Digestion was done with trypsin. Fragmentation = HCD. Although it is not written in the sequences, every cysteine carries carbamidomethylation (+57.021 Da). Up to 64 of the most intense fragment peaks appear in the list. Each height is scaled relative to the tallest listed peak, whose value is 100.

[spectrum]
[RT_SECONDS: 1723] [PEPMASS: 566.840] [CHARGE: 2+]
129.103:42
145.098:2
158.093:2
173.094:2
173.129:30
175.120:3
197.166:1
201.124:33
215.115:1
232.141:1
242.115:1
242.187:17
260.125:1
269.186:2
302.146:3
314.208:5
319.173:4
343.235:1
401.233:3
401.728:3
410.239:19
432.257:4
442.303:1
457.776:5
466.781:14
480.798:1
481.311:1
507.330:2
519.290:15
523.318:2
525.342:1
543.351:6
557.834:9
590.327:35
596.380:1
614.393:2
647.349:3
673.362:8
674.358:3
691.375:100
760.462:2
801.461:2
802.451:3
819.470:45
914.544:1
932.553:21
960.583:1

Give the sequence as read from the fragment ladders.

For precursor m/z 566.840 and charge 2+: neutral mass 1131.665 Da.

y series, read from the C-terminus, beginning at water plus a proton (19.018):
y1 175.120: +156.102 = R
y2 232.141: +57.021 = G
y3 319.173: +87.032 = S
y4 432.257: +113.084 = L/I
y5 519.290: +87.033 = S
y6 590.327: +71.037 = A
y7 691.375: +101.048 = T
y8 819.470: +128.095 = K
y9 932.553: +113.083 = L/I
MH+ minus the last y ion: 200.12 = possibly L/I + S, or T + V

b ladder, starting at 1.007 for a proton, read from the N-terminus:
b2 201.124: +200.117 = possibly L/I + S, or T + V
b3 314.208: +113.084 = L/I
b4 442.303: +128.095 = K
b5 543.351: +101.048 = T
b6 614.393: +71.042 = A

Sequence with mass gaps: [200.117 Da]LKTASLSGR. Any L could be I.

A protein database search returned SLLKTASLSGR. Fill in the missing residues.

200.117 = SL (calculated 200.116)
Calculated mass 1131.661 Da; observed 1131.665 Da.

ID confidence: 99%
Matched peaks:
145.098: internal TA-CO
158.093: y1-NH3
173.094: internal TA
173.129: a2
175.120: y1
201.124: b2
215.115: y2-NH3
232.141: y2
242.115: internal TAS-H2O
242.187: internal LK
260.125: internal TAS
302.146: y3-NH3
314.208: b3
319.173: y3
343.235: internal LKT
401.233: y8-H2O^2
401.728: y8-NH3^2
410.239: y8^2
432.257: y4
442.303: b4
457.776: y9-H2O^2
466.781: y9^2
519.290: y5
523.318: y10^2
525.342: b5-H2O
543.351: b5
557.834: parent-H2O^2
590.327: y6
596.380: b6-H2O
614.393: b6
673.362: y7-H2O
691.375: y7
801.461: y8-H2O
802.451: y8-NH3
819.470: y8
914.544: y9-H2O
932.553: y9